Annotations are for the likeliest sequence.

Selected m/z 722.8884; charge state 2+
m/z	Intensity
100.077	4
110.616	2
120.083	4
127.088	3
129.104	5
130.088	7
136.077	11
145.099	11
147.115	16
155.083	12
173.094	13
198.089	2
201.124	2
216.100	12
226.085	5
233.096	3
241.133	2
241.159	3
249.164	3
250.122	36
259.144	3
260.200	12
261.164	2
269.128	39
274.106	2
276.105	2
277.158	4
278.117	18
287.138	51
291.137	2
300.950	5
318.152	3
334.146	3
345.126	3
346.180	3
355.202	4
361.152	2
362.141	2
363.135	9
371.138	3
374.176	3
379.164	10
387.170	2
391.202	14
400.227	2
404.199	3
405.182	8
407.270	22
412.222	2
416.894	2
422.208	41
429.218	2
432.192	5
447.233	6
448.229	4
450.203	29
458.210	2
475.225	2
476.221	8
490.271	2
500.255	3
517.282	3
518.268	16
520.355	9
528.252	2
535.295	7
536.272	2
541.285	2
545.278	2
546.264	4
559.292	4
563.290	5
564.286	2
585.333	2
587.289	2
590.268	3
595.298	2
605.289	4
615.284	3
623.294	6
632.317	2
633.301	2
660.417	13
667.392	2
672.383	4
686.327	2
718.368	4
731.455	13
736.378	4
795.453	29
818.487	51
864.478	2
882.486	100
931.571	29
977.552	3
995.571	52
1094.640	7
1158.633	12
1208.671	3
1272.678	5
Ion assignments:
147.115	y1+
260.200	y2+
407.270	y3+
520.355	y4+
667.392	y5+
795.453	y7+
882.486	y8+
995.571	y9+
1158.633	y10+
1272.678	y11+
173.094	b2+
287.138	b3+
450.203	b4+
563.290	b5+
129.104	y1-H2O+
130.088	y1-NH3+
660.417	y6-CH4SO+
731.455	y7-CH4SO+
818.487	y8-CH4SO+
864.478	y8-H2O+
931.571	y9-CH4SO+
977.552	y9-H2O+
1094.640	y10-CH4SO+
155.083	b2-H2O+
269.128	b3-H2O+
432.192	b4-H2O+
545.278	b5-H2O+
546.264	b5-NH3+
632.317	b6-H2O+
633.301	b6-NH3+
145.099	a2+
259.144	a3+
422.208	a4+
535.295	a5+
198.089	internal TN-H2O
201.124	internal LS
216.100	internal TN
249.164	internal YL-CO
250.122	internal NY-CO
261.164	internal IF
276.105	internal AGM(+15.99)
277.158	internal YL
278.117	internal NY
318.152	internal GM(+15.99)I
361.152	internal TNY-H2O
363.135	internal SAGM(+15.99)
379.164	internal TNY
391.202	internal NYL
120.083	immonium F
136.077	immonium Y
Interpretation: ATNYLSAGM(+15.99)IFLK
Certainty: confident
Modified residues: oxidation on M9 | Error: +13.2 ppm | Share of listed intensity explained: 82% | Bond coverage: 10 of 12 | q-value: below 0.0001 | Neutral mass: 1443.762 Da

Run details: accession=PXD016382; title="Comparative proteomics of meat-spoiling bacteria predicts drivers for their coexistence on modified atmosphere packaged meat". Sample conditions: material: bacterial cells; medium: meat simulation medium; time: exponential growth phase. Digestion: trypsin. Fragmentation was carried out by HCD, with Q Exactive HF-X as the instrument.